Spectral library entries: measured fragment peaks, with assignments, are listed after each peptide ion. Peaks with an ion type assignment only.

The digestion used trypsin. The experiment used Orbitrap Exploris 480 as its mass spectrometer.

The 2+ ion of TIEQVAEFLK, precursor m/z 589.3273
120.081 34 Imm-F
129.102 27 y1-H2O
130.086 26 y1-NH3
147.113 57 y1
171.113 14 int. VA
187.144 999 a2
201.087 34 int. AE
215.139 190 b2
228.134 11 int. QV
240.098 68 int. EQ-H2O
243.134 16 int. IE
258.109 62 int. EQ
260.197 49 y2
277.119 12 int. EF
300.156 32 int. VAE
339.166 65 int. EQV-H2O
344.181 31 b3
348.155 66 int. AEF
357.177 35 int. EQV
407.265 135 y3
428.214 33 int. EQVA
447.224 27 int. VAEF
461.238 22 int. AEFL
472.241 18 b4
518.298 22 y4-H2O
536.308 88 y4
607.345 274 y5
706.413 231 y6
816.460 43 y7-H2O
817.450 92 y7-NH3
834.471 134 y7
945.504 115 y8-H2O
963.514 637 y8
1076.598 13 y9
Conf.: 0.99